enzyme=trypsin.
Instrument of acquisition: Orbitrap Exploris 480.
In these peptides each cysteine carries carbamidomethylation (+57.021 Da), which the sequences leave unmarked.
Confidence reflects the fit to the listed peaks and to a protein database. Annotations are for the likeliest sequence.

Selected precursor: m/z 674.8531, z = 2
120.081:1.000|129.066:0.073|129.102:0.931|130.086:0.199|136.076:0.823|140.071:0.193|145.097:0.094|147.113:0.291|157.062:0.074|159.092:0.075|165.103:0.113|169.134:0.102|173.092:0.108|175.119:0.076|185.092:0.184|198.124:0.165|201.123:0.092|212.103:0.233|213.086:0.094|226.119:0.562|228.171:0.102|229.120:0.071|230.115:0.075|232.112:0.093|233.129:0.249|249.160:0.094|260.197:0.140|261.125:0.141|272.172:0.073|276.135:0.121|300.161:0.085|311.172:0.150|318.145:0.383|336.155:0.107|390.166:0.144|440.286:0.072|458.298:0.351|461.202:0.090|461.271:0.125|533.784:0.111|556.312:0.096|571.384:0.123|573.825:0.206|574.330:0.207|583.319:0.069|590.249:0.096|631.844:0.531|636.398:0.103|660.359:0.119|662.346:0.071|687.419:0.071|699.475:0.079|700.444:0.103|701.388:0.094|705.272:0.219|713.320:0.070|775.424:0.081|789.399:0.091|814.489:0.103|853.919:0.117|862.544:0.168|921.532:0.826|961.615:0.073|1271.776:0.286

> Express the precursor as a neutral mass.
1347.692 Da, which is the difference m/z − 1.00728 multiplied by 2.

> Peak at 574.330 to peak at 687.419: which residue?
For a gap of 113.089, the match is leucine or isoleucine (L/I), with residue mass 113.084.

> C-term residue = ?
Lysine [K].

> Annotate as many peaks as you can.
129.10 y1-H2O
921.53 y7
147.11 y1
574.33 y4
573.83 y9^2
130.09 y1-NH3
260.20 y2
461.27 y7^2
159.09 immonium W
687.42 y5

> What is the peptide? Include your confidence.
  SDPQPHIQWLK (confidence 0.99)

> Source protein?
Fibroblast growth factor receptor (fgfr1a, A0A8C4NYU5), residues 294 to 304 (not unique: other genes encoding it, 3).

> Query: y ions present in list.
y1, y2, y4, y5, y7 and y9.

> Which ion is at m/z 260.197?
You are looking at y2 at m/z 260.197, which corresponds to the last 2 residues (LK), charge 1+.

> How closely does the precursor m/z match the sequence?
With a calculated m/z of 674.8540, the error comes to -1.4 ppm.